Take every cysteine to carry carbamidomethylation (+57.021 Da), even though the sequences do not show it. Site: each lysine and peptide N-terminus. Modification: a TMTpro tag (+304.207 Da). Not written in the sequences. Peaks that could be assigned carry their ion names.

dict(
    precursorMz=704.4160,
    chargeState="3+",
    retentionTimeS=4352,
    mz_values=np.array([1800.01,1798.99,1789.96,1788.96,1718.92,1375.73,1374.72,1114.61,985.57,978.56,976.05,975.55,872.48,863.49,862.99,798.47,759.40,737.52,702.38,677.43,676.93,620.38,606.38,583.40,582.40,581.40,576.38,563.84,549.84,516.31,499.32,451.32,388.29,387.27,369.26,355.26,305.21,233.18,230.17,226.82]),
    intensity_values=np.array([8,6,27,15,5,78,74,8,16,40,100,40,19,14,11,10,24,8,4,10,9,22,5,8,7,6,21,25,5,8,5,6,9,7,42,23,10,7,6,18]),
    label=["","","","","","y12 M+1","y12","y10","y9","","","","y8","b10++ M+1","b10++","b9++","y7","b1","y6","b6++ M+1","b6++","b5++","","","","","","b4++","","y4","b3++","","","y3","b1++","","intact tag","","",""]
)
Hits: {"KPYELLGGEEVLR": "99%"}
Modified residues: only the fixed ones; Precursor mass error: -1.0 ppm; Cleavages seen: 8 of 12; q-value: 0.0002; Source protein: Putative globin (Bd2638, Q6MJX8); Observed mass: 2110.226 Da

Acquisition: Organism of origin: Bdellovibrio bacteriovorus HD100. Conditions of this sample: strain: HD100 and K-12 MG1655; material: cell pellet; genotype: wild type; medium: Ca/HEPES buffer. Peptides were generated by digestion with trypsin. MS instrument: Orbitrap Fusion Lumos.